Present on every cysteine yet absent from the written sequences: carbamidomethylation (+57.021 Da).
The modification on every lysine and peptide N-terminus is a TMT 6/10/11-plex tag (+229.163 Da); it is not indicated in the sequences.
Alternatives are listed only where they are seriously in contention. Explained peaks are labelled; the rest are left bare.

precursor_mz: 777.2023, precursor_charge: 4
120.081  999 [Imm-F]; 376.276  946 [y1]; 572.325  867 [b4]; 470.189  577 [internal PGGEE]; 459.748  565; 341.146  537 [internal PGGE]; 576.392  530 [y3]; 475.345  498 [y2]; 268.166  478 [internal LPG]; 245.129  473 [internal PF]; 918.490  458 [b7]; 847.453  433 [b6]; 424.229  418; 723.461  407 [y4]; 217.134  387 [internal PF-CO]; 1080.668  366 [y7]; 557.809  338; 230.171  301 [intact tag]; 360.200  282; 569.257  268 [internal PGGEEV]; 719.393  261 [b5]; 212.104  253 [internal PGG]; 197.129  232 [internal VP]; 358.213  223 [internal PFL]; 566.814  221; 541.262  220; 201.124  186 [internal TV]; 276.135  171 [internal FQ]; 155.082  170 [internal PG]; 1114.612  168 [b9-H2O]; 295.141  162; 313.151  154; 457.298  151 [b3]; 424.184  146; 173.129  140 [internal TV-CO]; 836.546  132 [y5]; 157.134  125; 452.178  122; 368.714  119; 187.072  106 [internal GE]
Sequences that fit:
1. GGIDFQAITVLLPGGEEVPFLFTVK (confidence 0.90)
Modifications: only the fixed ones; Molecular formula: C142[13C]8H235N29[15N]2O39; Theoretical neutral mass: 3104.7568 Da; Precursor mass error: +7.5 ppm; Backbone bonds with an ion: 11 of 24; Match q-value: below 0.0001; Protein: Photosystem II extrinsic protein O (psbO, P11472); Position in protein: 127-151; Measured neutral mass: 3104.780 Da; Order not fixed by the main ion series: G1-I3, I8-V18, P19-F20

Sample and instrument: The sample was sourced from Synechococcus elongatus PCC 7942 = FACHB-805. Recorded for this sample: strain: PCC 7942; method: TMT labelling, nanoLC-MS/MS Q Exactive HF-X, HCD DDA; mixed conditions: uninduced, 2 h induced, 4 h induced degron system (3 replicates each). The sample was digested using trypsin.